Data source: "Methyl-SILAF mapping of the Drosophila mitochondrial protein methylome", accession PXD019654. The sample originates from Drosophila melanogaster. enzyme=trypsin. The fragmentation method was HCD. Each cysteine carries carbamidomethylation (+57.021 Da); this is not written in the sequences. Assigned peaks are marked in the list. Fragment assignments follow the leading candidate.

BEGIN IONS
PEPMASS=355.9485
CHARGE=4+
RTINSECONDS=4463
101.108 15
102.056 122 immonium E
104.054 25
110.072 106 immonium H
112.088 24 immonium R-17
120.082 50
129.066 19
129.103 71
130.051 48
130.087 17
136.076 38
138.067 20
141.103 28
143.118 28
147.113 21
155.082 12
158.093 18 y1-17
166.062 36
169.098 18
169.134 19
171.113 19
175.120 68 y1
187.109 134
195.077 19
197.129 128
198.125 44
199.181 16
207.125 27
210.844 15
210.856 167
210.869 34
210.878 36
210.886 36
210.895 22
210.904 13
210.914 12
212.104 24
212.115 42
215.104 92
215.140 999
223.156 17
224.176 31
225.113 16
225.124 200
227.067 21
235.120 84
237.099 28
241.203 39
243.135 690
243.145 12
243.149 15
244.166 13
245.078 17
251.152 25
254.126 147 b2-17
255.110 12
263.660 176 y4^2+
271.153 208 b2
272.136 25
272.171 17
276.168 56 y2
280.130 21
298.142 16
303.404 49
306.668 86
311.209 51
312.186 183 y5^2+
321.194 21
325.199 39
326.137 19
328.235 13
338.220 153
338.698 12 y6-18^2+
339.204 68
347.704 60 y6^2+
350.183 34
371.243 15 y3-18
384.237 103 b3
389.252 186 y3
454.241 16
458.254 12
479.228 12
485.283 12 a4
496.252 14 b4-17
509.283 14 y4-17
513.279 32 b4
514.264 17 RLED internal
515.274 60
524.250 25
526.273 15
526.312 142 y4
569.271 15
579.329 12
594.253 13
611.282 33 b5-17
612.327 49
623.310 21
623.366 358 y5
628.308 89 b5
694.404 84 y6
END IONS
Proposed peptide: NRLEDVAPHLTR 99%
Modifications: none; Calculated mass: 1419.7583 Da; Explained intensity: 34%; Backbone bonds with an ion: 10 of 11; Precursor neutral mass: 1419.765 Da